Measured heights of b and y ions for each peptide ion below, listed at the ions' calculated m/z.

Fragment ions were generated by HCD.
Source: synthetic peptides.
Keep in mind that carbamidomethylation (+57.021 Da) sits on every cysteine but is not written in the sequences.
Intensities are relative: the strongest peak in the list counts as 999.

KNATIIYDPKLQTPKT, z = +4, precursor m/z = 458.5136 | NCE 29
120.066 27 y1
173.110 3 y3^2+
243.145 32 b2
248.160 24 y2
304.855 7 y8^3+
314.182 26 b3
343.198 6 y9^3+
345.213 106 y3
397.552 11 y10^3+
408.253 33 y7^2+
415.230 123 b4
446.261 43 y4
456.779 999 y8^2+
514.293 104 y9^2+
528.314 502 b5
574.320 28 y5
595.824 284 y10^2+
641.398 109 b6
652.366 76 y11^2+
687.404 79 y6
708.909 3 y12^2+
815.499 26 y7
912.551 83 y8
1027.578 13 y9
1190.642 4 y10

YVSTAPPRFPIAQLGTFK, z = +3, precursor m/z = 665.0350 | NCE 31
147.113 81 y1
263.139 229 b2
294.181 71 y2
350.171 31 b3
395.229 35 y3
452.250 56 y4
487.787 30 y9^2+
565.334 42 y5
615.338 11 b11^2+
639.372 13 y11^2+
687.898 40 y12^2+
693.393 21 y6
736.425 540 y13^2+
764.430 37 y7
771.943 158 y14^2+
822.467 118 y15^2+
865.983 999 y16^2+
915.517 76 y17^2+
1471.842 13 y13

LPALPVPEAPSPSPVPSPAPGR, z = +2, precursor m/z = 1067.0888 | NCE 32
175.119 39 y1
211.144 213 b2
282.181 999 b3
329.193 61 y3
395.265 251 b4
492.318 70 b5
497.283 77 y5
531.291 36 y11^2+
584.315 30 y6
591.386 193 b6
623.333 47 y13^2+
658.852 35 y14^2+
681.368 203 y7
771.899 217 y16^2+
869.960 29 y18^2+
877.489 80 y9
888.519 19 b9
1061.574 101 y11
1148.606 42 y12
1245.659 387 y13
1316.696 119 y14
1445.738 26 y15
1542.791 676 y16
1641.859 57 y17
1738.912 387 y18